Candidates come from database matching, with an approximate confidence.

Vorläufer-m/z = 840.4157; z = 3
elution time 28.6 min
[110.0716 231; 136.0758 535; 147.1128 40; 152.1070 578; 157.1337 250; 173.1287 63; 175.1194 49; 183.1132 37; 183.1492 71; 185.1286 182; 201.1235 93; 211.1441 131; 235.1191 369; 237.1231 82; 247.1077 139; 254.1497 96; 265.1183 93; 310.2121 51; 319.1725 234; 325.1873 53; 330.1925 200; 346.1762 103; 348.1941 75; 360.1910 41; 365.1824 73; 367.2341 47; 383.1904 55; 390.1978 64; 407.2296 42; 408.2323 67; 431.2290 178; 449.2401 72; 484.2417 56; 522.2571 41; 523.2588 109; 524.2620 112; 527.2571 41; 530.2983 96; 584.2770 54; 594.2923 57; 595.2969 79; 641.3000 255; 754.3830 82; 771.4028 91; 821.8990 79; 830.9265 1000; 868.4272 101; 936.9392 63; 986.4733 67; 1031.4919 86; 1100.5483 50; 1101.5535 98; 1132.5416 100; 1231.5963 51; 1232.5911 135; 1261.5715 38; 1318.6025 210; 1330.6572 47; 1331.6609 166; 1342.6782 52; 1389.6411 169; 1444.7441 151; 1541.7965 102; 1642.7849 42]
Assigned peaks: y1 +K (147.1128); y3 +NE (390.1978); y4 +H (527.2571); y5 +G (584.2770); y6 +G (641.3000); y7 +I (754.3830); y8 +N (868.4272); y9 +Y (1031.4919); y10 +T (1132.5416); y11 +E (1261.5715); y12 +G (1318.6025); y13 +A (1389.6411); y15 +GK(+68.03) (1642.7849); y15 2+ (821.8990); y17 2+ +TE (936.9392); y18 2+ +V (986.4733); b2 +AL (185.1286); b3 +Y (348.1941); b4 +T (449.2401); b4-H2O (431.2290); b5-H2O (530.2983); a2 (157.1337); GK(+68.03)A internal (325.1873); EGK(+68.03)-H2O internal (365.1824); EGK(+68.03) internal (383.1904); TEGK(+68.03) internal (484.2417); H immonium (110.0716); Y immonium (136.0758)
Candidate: ALYTVVTEGK(+68.03)AGETYNIGGHNEK
P(correct): 0.99
Calculated mass: 2518.2340 Da; Intensity explained: 40%; Bond coverage: 18 of 22; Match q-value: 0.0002; Source protein: dTDP-glucose 4,6-dehydratase 1 (rfbB, P37759); Protein positions: 242-264; Protein's organism: Escherichia coli; Order not fixed by the main ion series: A1-L2, T7-E8, G9-K10, N21-E22

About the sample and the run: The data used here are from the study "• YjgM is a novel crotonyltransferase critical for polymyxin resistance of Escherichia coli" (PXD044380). The sample under study is from Escherichia coli. Sample conditions: material: whole-cell protein; genotype: wild type; extract: crotonyl-lysine peptide enrichment. The protease here was trypsin. Instrument used: Q Exactive. Fragmentation used: HCD.